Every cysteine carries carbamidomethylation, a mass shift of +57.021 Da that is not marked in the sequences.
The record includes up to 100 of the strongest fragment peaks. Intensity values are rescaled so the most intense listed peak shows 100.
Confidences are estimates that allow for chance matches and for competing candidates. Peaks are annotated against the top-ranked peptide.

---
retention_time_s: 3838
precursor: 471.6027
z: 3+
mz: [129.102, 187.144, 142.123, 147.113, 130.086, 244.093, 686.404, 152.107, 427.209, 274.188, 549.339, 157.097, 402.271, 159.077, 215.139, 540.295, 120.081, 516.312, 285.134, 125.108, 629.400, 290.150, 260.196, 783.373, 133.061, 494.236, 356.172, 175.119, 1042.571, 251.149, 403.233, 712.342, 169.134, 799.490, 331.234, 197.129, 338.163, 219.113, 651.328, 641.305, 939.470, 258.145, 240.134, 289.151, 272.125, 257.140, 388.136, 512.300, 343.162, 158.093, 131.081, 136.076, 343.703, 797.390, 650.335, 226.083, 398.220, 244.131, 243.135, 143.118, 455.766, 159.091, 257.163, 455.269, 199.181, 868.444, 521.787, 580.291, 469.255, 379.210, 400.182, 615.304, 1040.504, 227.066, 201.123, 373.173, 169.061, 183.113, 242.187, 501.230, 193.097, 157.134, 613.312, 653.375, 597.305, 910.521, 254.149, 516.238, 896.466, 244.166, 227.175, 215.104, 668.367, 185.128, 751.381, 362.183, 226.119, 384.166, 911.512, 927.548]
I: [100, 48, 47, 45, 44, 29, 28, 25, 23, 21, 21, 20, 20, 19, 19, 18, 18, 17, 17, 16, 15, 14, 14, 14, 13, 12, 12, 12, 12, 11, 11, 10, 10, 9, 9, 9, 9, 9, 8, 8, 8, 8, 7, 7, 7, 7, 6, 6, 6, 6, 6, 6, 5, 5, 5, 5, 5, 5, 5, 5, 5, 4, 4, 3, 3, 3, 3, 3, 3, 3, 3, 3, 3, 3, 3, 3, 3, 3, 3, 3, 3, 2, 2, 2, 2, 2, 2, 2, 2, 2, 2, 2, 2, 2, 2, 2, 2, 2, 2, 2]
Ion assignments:
y1 +K 147.11
y2 +L 260.20
y3 +A 331.23
y4 +A 402.27
y5 +F 549.34
y6 +H 686.40
y6^2 343.70
y7 +I 799.49
y8 +Q 927.55
y9 +D 1042.57
y9^2 521.79
b2 +LT 215.14
y1-H2O 129.10
y1-NH3 130.09
y2-H2O 242.19
y8-NH3 910.52
y8-NH3^2 455.77
b2-H2O 197.13
b3-H2O 254.15
a2 187.14
a3 244.17
internal TGV-H2O 240.13
internal TGV 258.15
internal GVD 272.13
internal FAA 290.15
internal VDQ 343.16
internal HFA 356.17
internal TGVD 373.17
internal QIH 379.21
internal IHF 398.22
internal GVDQ 400.18
internal FAAL 403.23
internal HFAA 427.21
internal IHFA 469.26
internal DQIH 494.24
immonium F 120.08
Proposed sequence: LTGVDQIHFAALK
Confidence in the match: high
Also possible: none
Elemental formula: C65H105N17O18; Backbone bonds with an ion: 10 of 12; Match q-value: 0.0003; Protein: PF03932 family protein CutC (cutC, Q73KH5); Protein positions: 193-205; Taxon: Treponema denticola; Neutral mass: 1411.786 Da; Order taken from the database: L1-T2, G3-V4

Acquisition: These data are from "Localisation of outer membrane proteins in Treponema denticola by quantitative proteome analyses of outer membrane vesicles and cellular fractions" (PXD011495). The sample derives from Treponema denticola ATCC 35405. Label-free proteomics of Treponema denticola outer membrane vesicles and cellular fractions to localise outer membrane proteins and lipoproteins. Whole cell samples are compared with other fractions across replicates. Cleavage enzyme: trypsin. These are HCD spectra acquired on Q Exactive.